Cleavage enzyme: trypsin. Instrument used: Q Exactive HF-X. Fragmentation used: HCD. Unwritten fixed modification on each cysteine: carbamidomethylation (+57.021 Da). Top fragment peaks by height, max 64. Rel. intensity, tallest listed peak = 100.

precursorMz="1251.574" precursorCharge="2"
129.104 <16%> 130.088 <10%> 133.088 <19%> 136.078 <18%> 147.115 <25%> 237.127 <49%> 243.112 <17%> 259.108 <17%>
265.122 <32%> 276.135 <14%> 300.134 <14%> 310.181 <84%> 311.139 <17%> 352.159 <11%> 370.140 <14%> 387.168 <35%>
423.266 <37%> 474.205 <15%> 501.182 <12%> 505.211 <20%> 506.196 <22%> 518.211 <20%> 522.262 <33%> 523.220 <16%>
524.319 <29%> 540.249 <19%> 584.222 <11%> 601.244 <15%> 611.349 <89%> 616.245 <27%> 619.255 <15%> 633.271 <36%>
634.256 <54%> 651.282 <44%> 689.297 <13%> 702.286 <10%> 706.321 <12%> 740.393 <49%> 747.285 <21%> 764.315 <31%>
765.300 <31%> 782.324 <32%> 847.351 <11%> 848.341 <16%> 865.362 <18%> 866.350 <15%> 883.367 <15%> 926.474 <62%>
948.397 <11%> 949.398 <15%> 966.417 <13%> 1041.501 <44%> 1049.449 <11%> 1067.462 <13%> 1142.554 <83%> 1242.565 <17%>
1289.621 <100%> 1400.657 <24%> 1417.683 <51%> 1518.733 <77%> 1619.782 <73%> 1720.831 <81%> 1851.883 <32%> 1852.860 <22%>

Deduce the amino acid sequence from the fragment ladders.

Precursor record: m/z 1251.574 | charge 2+ | neutral mass 2501.133 Da.

y-ion ladder, read starting at the C-terminus, from H2O plus a proton (19.018):
y1 147.115: +128.097 = K
y2 310.181: +163.066 = Y
y3 423.266: +113.085 = L/I
y4 524.319: +101.053 = T
y5 611.349: +87.030 = S
y6 740.393: +129.044 = E
y7 926.474: +186.081 = W
y8 1041.501: +115.027 = D
y9 1142.554: +101.053 = T
y10 1289.621: +147.067 = F
y11 1417.683: +128.062 = Q
y12 1518.733: +101.050 = T
y13 1619.782: +101.049 = T
y14 1720.831: +101.049 = T
y15 1851.883: +131.052 = M
Delta mass, final y ion to intact peptide (MH+): 650.26 = an unread stretch

For the b series, read from the N-terminus and start from a proton (1.007):
b2 265.122: +264.115 = a gap that may be T + Y (this step gives no order)
b3 352.159: +87.037 = S
b5 523.220: +171.061 = a gap that may be G + N (this step gives no order)
b6 651.282: +128.062 = Q
b7 782.324: +131.042 = M
b8 883.367: +101.043 = T

That gives <gap 264.115>S<gap 171.061>QMTTTQFTDWESTLYK; these steps do not settle the rest. L = Leu or Ile.

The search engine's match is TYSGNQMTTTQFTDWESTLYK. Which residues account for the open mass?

264.115 Da is TY, whose residues add up to 264.111.
171.061 Da is GN, whose residues add up to 171.064.
The peptide's calculated mass is 2501.106 Da.

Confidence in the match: 0.99
Fragment annotation:
129.104  y1-H2O
130.088  y1-NH3
136.078  Imm-Y
147.115  y1
237.127  a2
243.112  int NQ
259.108  int SGN
265.122  b2
300.134  int GNQ
310.181  y2
352.159  b3
387.168  int SGNQ
423.266  y3
505.211  b5-H2O
506.196  b5-NH3
523.220  b5
524.319  y4
611.349  y5
633.271  b6-H2O
634.256  b6-NH3
651.282  b6
740.393  y6
764.315  b7-H2O
765.300  b7-NH3
782.324  b7
865.362  b8-H2O
866.350  b8-NH3
883.367  b8
926.474  y7
966.417  b9-H2O
1041.501  y8
1067.462  b10-H2O
1142.554  y9
1242.565  p-H2O^2+
1289.621  y10
1400.657  y11-NH3
1417.683  y11
1518.733  y12
1619.782  y13
1720.831  y14
1851.883  y15